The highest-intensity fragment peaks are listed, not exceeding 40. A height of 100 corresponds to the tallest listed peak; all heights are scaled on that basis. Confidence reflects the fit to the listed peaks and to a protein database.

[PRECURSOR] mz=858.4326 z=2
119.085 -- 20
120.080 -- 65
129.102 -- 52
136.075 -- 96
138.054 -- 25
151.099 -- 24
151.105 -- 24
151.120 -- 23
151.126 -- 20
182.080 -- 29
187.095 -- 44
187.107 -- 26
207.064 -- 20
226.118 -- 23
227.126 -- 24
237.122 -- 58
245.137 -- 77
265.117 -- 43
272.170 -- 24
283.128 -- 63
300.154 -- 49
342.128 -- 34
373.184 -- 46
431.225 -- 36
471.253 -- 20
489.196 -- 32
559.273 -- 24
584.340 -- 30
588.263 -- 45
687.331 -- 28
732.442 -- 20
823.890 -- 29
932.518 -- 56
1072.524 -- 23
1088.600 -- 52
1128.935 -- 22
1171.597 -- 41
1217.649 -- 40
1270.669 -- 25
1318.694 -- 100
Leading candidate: NKDLLPEDFVVYTY, 0.99
Modifications: none | Elemental formula: C81H118N16O25 | Theoretical neutral mass: 1714.8454 Da | Mass error: +3.1 ppm | Intensity explained: 39% | Bonds covered: 7 of 13 | Protein match: Disintegrin and metalloproteinase domain-containing protein 9 (ADAM9, Q13443) | Taxon: Homo sapiens | Neutral mass: 1714.851 Da | Residues whose order the peaks leave open: N1-L4, P6-F9
Annotation:
119.085 -- 20 ?
120.080 -- 65 F immonium
129.102 -- 52 ?
136.075 -- 96 Y immonium
138.054 -- 25 ?
151.099 -- 24 ?
151.105 -- 24 ?
151.120 -- 23 ?
151.126 -- 20 ?
182.080 -- 29 y1
187.095 -- 44 ?
187.107 -- 26 ?
207.064 -- 20 ?
226.118 -- 23 b2-NH3
227.126 -- 24 ?
237.122 -- 58 ?
245.137 -- 77 ?
265.117 -- 43 y2-H2O
272.170 -- 24 ?
283.128 -- 63 y2
300.154 -- 49 ?
342.128 -- 34 int PED
373.184 -- 46 ?
431.225 -- 36 ?
471.253 -- 20 b4
489.196 -- 32 int PEDF
559.273 -- 24 ?
584.340 -- 30 b5
588.263 -- 45 int PEDFV
687.331 -- 28 int PEDFVV
732.442 -- 20 ?
823.890 -- 29 ?
932.518 -- 56 ?
1072.524 -- 23 b9
1088.600 -- 52 ?
1128.935 -- 22 ?
1171.597 -- 41 b10
1217.649 -- 40 ?
1270.669 -- 25 b11
1318.694 -- 100 ?
Another precursor seems to contribute: GELVTEGVAESLFLPR (2+, m/z 858.96): y2 272.170, b3 300.154, y6 732.442, y8 932.518, y10 1088.600, y11 1217.649, y12 1318.694

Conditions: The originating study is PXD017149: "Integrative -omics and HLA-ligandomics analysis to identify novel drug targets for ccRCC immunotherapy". Sample from Homo sapiens. Sample details: material: tumor tissue; clinical group: clear cell renal cell carcinoma; extract: HLA class II peptides (Tü39 and L243 immunoprecipitation). Take into account that no protease digestion was applied to these peptides. Fragmentation by HCD; spectra measured on LTQ Orbitrap.